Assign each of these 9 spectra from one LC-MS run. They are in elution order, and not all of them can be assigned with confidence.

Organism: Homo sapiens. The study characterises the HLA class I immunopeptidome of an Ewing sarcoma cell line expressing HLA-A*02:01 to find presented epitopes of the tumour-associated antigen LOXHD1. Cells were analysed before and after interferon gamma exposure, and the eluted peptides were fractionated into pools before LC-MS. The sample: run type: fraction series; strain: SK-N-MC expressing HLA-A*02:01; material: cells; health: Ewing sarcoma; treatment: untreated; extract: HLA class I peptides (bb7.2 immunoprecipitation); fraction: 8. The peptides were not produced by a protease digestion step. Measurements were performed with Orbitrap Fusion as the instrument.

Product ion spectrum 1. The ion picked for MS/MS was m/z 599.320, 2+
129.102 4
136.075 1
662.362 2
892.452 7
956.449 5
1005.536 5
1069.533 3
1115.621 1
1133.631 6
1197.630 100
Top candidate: KLTEM(+15.99)RGIYA
Probability correct: 60%
Interpreted peaks: 956.45 y8, 1069.53 y9, 662.36 y6-CH4SO, 892.45 y8-CH4SO, 1005.54 y9-CH4SO, 1197.63 prec, 136.08 immonium Y

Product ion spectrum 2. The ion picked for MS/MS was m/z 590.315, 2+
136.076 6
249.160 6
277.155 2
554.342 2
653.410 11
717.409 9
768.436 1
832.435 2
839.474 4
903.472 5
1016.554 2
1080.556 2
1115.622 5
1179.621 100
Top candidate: YLADPM(+15.99)KARV
Probability correct: 90%
Modifications: oxidation on M6 | Formula: C52H86N14O15S | Calculated monoisotopic mass: 1178.6118 Da
Interpreted peaks: 717.41 y6, 832.44 y7, 903.47 y8, 1016.55 y9, 277.16 b2, 653.41 y6-CH4SO, 768.44 y7-CH4SO, 839.47 y8-CH4SO, 249.16 a2, 1179.62 prec, 136.08 immonium Y

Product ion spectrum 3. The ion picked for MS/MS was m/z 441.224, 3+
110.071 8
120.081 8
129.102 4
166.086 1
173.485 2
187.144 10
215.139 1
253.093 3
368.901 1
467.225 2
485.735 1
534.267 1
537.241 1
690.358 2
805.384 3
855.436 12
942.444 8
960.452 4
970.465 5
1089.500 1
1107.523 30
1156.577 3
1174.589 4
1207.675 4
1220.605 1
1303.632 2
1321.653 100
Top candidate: TLHDERFEKF
Probability correct: 99%
Modifications: none | Formula: C60H88N16O18 | Calculated monoisotopic mass: 1320.6463 Da
Interpreted peaks: 166.09 y1, 855.44 y6, 970.47 y7, 485.74 y7++, 1107.52 y8, 1220.61 y9, 215.14 b2, 467.23 b4, 1156.58 b9, 187.14 a2, 1321.65 prec, 110.07 immonium H, 120.08 immonium F

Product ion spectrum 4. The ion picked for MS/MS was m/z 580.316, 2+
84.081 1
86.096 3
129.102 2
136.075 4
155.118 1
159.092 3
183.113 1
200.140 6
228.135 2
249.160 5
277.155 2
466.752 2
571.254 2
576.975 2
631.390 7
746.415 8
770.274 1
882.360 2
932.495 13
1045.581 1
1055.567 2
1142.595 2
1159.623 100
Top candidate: NLWDGARKTV
Probability correct: 90%
Modifications: none | Formula: C51H82N16O15 | Calculated monoisotopic mass: 1158.6146 Da
Interpreted peaks: 631.39 y6, 746.42 y7, 932.50 y8, 466.75 y8++, 1045.58 y9, 228.14 b2, 200.14 a2, 1159.62 prec, 84.08 immonium K-NH3, 86.10 immonium L/I, 159.09 immonium W

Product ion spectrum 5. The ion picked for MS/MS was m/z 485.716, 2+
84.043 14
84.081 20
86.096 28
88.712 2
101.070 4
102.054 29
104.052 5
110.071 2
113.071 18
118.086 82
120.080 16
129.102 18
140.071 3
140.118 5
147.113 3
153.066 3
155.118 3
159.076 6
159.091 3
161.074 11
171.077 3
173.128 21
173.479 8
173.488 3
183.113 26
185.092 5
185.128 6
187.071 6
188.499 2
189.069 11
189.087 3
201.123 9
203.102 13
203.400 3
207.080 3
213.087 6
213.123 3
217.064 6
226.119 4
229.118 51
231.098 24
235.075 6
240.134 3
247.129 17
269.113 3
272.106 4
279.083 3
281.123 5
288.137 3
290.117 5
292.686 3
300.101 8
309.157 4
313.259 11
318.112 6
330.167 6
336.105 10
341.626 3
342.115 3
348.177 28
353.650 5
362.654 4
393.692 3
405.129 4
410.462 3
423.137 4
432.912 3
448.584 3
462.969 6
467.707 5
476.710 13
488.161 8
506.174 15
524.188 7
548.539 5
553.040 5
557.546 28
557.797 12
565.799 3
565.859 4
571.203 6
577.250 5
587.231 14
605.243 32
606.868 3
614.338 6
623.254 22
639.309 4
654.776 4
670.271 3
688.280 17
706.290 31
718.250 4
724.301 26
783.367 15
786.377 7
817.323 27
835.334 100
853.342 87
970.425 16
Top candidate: GMM(+15.99)STVTEV
Probability correct: 95%
Modifications: oxidation on M3 | Formula: C38H67N9O16S2 | Calculated monoisotopic mass: 969.4147 Da
Interpreted peaks: 118.09 y1, 247.13 y2, 348.18 y3, 189.07 b2, 336.11 b3, 423.14 b4, 524.19 b5, 623.25 b6, 724.30 b7, 853.34 b8, 229.12 y2-H2O, 330.17 y3-H2O, 272.11 b3-CH4SO, 405.13 b4-H2O, 506.17 b5-H2O, 605.24 b6-H2O, 706.29 b7-H2O, 835.33 b8-H2O, 161.07 a2, 476.71 prec-H2O++, 970.43 prec, 171.08 internal ST-H2O, 173.13 internal TV-CO, 183.11 internal TV-H2O, 189.09 internal ST, 201.12 internal TV, 203.10 internal TE-CO, 207.08 internal M(+15.99)S-CO, 213.09 internal TE-H2O, 217.06 internal M(+15.99)S-H2O, 231.10 internal TE, 235.08 internal M(+15.99)S, 279.08 internal MM(+15.99), 102.05 immonium E, 104.05 immonium M

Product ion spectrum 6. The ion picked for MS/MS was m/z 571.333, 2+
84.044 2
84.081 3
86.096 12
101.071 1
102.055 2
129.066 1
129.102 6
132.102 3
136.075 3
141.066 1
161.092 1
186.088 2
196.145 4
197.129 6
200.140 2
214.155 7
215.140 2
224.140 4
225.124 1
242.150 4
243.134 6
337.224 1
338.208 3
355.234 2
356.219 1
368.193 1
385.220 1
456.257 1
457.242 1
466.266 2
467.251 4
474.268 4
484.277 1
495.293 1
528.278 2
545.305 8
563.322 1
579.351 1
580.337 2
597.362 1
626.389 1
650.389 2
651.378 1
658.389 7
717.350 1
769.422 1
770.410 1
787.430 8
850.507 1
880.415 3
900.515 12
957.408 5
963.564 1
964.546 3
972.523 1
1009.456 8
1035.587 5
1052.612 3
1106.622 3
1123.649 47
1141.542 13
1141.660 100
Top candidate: QLLEIAKANAA
Probability correct: 99%
Modifications: none | Formula: C50H88N14O16 | Calculated monoisotopic mass: 1140.6503 Da
Interpreted peaks: 161.09 y2, 474.27 y5, 545.31 y6, 658.39 y7, 787.43 y8, 900.52 y9, 242.15 b2, 355.23 b3, 484.28 b4, 597.36 b5, 1052.61 b10, 457.24 y5-NH3, 528.28 y6-NH3, 769.42 y8-H2O, 770.41 y8-NH3, 224.14 b2-H2O, 225.12 b2-NH3, 337.22 b3-H2O, 338.21 b3-NH3, 466.27 b4-H2O, 467.25 b4-NH3, 579.35 b5-H2O, 580.34 b5-NH3, 650.39 b6-H2O, 651.38 b6-NH3, 850.51 b8-NH3, 963.56 b9-H2O, 964.55 b9-NH3, 1035.59 b10-NH3, 101.07 a1, 214.16 a2, 1141.66 prec, 356.22 internal LLE, 385.22 internal AKAN, 84.04 immonium E-H2O, 84.08 immonium K-NH3, 86.10 immonium L/I, 102.06 immonium E

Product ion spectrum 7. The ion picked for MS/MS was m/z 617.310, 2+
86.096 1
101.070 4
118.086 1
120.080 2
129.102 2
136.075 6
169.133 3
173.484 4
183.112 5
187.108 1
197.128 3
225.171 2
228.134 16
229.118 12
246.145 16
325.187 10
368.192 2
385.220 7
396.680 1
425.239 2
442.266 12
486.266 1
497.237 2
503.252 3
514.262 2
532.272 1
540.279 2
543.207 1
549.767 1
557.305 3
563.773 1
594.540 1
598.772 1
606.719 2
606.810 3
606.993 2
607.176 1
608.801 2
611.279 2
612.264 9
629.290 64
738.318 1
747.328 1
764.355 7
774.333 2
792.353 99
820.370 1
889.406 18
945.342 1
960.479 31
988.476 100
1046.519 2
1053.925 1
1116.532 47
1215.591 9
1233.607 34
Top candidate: RIDEDYPVQV
Probability correct: 99%
Modifications: none | Formula: C54H84N14O19 | Calculated monoisotopic mass: 1232.6037 Da
Interpreted peaks: 118.09 y1, 246.15 y2, 442.27 y4, 385.22 b3, 514.26 b4, 629.29 b5, 792.35 b6, 396.68 b6++, 889.41 b7, 988.48 b8, 1116.53 b9, 228.13 y2-H2O, 229.12 y2-NH3, 425.24 y4-NH3, 368.19 b3-NH3, 497.24 b4-NH3, 611.28 b5-H2O, 612.26 b5-NH3, 549.77 b9-H2O++, 486.27 a4, 764.36 a6, 960.48 a8, 608.80 prec-NH3++, 1233.61 prec, 169.13 internal PV-CO, 197.13 internal PV, 325.19 internal PVQ, 86.10 immonium L/I, 101.07 immonium Q, 136.08 immonium Y

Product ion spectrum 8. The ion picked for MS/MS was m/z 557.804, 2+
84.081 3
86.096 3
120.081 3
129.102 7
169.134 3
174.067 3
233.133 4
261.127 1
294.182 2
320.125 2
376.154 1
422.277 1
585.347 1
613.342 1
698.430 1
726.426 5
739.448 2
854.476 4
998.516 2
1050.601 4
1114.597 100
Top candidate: M(+15.99)LDGFIKKF
Probability correct: 90%
Modifications: oxidation on M1 | Formula: C53H83N11O13S | Calculated monoisotopic mass: 1113.5893 Da
Interpreted peaks: 294.18 y2, 422.28 y3, 739.45 y6, 854.48 y7, 261.13 b2, 376.15 b3, 233.13 a2, 1114.60 prec, 84.08 immonium K-NH3, 86.10 immonium L/I, 120.08 immonium F

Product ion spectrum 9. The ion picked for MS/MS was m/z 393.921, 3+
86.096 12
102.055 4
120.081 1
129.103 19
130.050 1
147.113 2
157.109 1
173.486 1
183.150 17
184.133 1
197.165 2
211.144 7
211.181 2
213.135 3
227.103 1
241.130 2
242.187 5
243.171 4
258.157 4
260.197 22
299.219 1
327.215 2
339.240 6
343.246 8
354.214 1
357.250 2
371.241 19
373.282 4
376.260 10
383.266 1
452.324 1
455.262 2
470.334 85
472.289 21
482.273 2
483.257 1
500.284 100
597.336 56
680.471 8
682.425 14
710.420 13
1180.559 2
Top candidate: RTLEPIPLKL
Probability correct: 99%
Modifications: none | Formula: C55H98N14O14 | Calculated monoisotopic mass: 1178.7387 Da
Interpreted peaks: 260.20 y2, 373.28 y3, 470.33 y4, 680.47 y6, 258.16 b2, 371.24 b3, 500.28 b4, 597.34 b5, 710.42 b6, 242.19 y2-H2O, 243.17 y2-NH3, 452.32 y4-H2O, 241.13 b2-NH3, 354.21 b3-NH3, 482.27 b4-H2O, 483.26 b4-NH3, 343.25 a3, 472.29 a4, 682.43 a6, 183.15 internal PI-CO, 211.14 internal PI, 227.10 internal EP, 339.24 internal PLK, 86.10 immonium L/I, 102.06 immonium E